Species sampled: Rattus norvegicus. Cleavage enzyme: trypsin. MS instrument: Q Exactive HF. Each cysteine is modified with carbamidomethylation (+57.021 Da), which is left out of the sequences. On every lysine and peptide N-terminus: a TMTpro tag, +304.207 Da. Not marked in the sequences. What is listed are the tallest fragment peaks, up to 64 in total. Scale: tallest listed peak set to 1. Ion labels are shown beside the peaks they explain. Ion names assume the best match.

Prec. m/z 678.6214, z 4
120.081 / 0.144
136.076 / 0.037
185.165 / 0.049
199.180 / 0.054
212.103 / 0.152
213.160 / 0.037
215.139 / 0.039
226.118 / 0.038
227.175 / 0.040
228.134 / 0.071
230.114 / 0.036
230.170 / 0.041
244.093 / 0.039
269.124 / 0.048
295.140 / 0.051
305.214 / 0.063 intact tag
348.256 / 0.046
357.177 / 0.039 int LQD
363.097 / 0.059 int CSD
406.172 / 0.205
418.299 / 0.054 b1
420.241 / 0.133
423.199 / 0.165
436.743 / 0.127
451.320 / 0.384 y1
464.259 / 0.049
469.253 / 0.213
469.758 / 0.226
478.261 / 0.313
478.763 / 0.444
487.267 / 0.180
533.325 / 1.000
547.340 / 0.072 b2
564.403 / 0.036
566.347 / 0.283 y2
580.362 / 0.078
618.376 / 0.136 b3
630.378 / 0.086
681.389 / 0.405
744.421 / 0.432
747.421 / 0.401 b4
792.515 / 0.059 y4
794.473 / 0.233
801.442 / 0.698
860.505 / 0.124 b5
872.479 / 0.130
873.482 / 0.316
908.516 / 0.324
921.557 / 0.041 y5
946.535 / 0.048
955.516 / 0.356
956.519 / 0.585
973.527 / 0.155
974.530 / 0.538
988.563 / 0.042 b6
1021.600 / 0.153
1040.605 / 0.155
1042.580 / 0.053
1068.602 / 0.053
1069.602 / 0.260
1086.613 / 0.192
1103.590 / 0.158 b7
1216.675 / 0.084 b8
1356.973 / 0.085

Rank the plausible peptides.
IEAELQDICSDVLELLDK - near certain, 99%

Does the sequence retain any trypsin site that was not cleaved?
Zero.

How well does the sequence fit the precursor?
Calculated m/z 678.6222 implies an error of -1.1 ppm.